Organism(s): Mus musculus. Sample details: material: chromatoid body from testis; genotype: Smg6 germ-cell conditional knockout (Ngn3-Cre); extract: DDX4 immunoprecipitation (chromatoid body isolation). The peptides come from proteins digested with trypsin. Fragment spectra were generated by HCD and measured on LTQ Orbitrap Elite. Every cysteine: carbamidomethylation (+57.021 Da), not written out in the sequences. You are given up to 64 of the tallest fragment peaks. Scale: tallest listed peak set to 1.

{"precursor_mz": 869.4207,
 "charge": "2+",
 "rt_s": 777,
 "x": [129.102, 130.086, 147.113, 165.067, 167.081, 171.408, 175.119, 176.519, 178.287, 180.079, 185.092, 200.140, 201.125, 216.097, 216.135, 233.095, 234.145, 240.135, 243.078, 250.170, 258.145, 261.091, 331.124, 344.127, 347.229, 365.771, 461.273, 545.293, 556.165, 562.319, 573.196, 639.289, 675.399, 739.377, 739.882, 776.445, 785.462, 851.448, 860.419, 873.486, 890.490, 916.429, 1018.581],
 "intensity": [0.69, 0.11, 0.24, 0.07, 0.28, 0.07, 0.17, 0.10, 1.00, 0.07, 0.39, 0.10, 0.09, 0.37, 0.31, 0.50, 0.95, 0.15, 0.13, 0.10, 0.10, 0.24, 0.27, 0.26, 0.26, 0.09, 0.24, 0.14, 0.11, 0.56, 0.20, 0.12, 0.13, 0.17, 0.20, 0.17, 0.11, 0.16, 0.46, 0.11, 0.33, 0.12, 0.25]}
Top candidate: EMTNDEKNTITNLSK (99%)
Modified residues: none
Chemical formula: C70H120N20O29S
Calculated monoisotopic mass: 1736.8251 Da
Precursor error: +1.0 ppm
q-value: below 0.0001
Observed mass: 1736.827 Da
Order not fixed by the main ion series: E1-M2, T3-E6
Peak assignments: y_1-H2O 129.102, y_1-NH3 130.086, y_1 147.113, internal LS 201.125, internal TN 216.097, y_2-H2O 216.135, a_2 233.095, y_2 234.145, internal EK-H2O 240.135, b_2-H2O 243.078, internal EK 258.145, b_2 261.091, internal TND 331.124, b_3-H2O 344.127, y_3 347.229, y_4 461.273, y_5-NH3 545.293, y_5 562.319, b_5-H2O 573.196, b_11++ 639.289, y_6 675.399, y_13++ 739.377, y_13++ isotope 739.882, y_7 776.445, precursor-H2O++ 860.419, y_8 890.490, y_9 1018.581